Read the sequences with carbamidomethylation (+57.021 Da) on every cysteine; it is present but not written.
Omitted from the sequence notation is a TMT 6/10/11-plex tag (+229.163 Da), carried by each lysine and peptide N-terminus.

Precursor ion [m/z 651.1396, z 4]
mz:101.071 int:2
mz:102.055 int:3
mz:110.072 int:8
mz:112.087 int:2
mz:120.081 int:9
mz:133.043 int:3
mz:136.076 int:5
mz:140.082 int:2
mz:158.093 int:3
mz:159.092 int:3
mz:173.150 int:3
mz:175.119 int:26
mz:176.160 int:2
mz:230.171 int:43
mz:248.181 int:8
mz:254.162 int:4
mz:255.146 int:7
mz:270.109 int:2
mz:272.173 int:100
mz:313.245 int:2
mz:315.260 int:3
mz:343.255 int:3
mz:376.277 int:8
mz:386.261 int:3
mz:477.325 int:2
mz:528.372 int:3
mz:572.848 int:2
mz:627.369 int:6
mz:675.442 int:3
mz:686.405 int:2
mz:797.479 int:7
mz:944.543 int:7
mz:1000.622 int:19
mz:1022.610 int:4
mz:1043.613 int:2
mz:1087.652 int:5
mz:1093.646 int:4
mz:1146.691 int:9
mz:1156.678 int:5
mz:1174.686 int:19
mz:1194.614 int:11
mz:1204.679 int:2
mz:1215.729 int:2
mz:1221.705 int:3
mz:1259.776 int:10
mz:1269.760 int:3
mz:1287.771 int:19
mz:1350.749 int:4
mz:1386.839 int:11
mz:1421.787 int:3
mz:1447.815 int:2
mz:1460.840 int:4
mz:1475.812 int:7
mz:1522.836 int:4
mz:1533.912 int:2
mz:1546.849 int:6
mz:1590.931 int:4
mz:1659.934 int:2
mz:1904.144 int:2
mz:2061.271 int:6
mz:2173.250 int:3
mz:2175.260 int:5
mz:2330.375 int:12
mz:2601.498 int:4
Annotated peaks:
y1 +R	175.119
y2 +P	272.173
b1 +I	343.255
b5	1000.622
b6 +S	1087.652
b7 +S	1174.686
b8 +L	1287.771
b9 +V	1386.839
b10 +F	1533.912
b11 +G	1590.931
b13 +IK	2061.271
b16 +PGD	2330.375
y1-NH3	158.093
y2-H2O	254.162
y2-NH3	255.146
b7-H2O	1156.678
b8-H2O	1269.760
a1	315.260
a7	1146.691
a8	1259.776
int. PGD	270.109
int. GIK	528.372
int. KPGD	627.369
int. FGIK	675.442
imm Q	101.071
imm R-NH3	112.087
imm F	120.081
whole tag	230.171
Call: IKQGDSSLVFGIKPGDPR
Confidence: 99%
Runners-up: none close
Chemical formula: C109[13C]12H200N27[15N]3O32; Matched intensity: 70%; Bond coverage: 11 of 17; Source protein: DNA-directed RNA polymerase I subunit RPA2 (POLR1B, Q9H9Y6); Position in protein: 785-802; Measured neutral mass: 2600.529 Da

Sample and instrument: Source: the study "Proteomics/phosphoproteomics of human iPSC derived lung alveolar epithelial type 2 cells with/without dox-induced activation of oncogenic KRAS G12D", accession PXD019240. Organism(s): Homo sapiens. The sample: strain: iPSC line with NKX2-1 GFP and SFTPC tdTomato reporters; material: iPSC-derived alveolar epithelial type 2 cells; genotype: doxycycline-inducible KRAS G12D in AAVS1; extract: whole proteome; tmt mix: doxycycline vs vehicle. Enzyme: trypsin. Note that the instrument was Q Exactive HF-X. Fragment m/z values are singly charged equivalents where a charge could be assigned, and as recorded otherwise.